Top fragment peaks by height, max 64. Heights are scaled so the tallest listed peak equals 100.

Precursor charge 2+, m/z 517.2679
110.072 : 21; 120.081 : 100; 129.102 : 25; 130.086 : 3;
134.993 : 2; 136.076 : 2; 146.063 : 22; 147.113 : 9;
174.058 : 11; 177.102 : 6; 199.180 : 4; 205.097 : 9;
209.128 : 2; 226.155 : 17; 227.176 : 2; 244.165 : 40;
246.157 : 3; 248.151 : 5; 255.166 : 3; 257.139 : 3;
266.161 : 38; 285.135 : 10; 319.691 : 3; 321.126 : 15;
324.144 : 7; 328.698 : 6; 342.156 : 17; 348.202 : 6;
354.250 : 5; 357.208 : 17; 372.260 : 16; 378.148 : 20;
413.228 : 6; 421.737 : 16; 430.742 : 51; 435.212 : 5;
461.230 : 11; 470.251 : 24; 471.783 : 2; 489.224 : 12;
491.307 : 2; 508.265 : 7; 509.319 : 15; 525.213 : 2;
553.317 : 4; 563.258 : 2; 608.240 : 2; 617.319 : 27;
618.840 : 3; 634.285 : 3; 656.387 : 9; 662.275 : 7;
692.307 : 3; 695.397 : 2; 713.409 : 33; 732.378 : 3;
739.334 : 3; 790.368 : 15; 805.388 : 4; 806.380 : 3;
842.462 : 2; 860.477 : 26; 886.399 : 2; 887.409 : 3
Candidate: (+42.01)-MFGFHKPK [99%]
Formula: C50H72N12O10S | Monoisotopic mass: 1032.5215 Da | Intensity explained: 83% | Backbone bonds with an ion: 7 of 7 | Taxon: Homo sapiens | Precursor neutral mass: 1032.521 Da | Residues the ladder does not order: none
Peak identities:
- imm. F, 120.081
- y7²⁺, 430.742
- y2, 244.165
- internal HK, 266.161
- y6, 713.409
- y7, 860.477
- y1-H2O, 129.102
- internal GFHK, 470.251
- a1, 146.063
- imm. H, 110.072
- b3, 378.148
- y6²⁺, 357.208
- internal GFH, 342.156
- y2-H2O, 226.155
- y3, 372.260
- y4, 509.319
- b2, 321.126
- b6, 790.368
- internal FGFH, 489.224
- b1, 174.058
- internal FH, 285.135
- y5, 656.387
- internal FG, 205.097
- y1, 147.113
- p-H2O²⁺, 508.265
- b5, 662.275
- y5²⁺, 328.698
- internal FHK, 413.228
- internal FG-CO, 177.102
- y3-H2O, 354.250
- b7-H2O²⁺, 435.212
- y1-NH3, 130.086
- a5, 634.285
- y4²⁺, 255.166
- internal FH-CO, 257.139
- y4-H2O, 491.307
- b4, 525.213

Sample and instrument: Species of origin: Homo sapiens. Cleavage enzyme: trypsin. For these spectra the fragmentation method was HCD.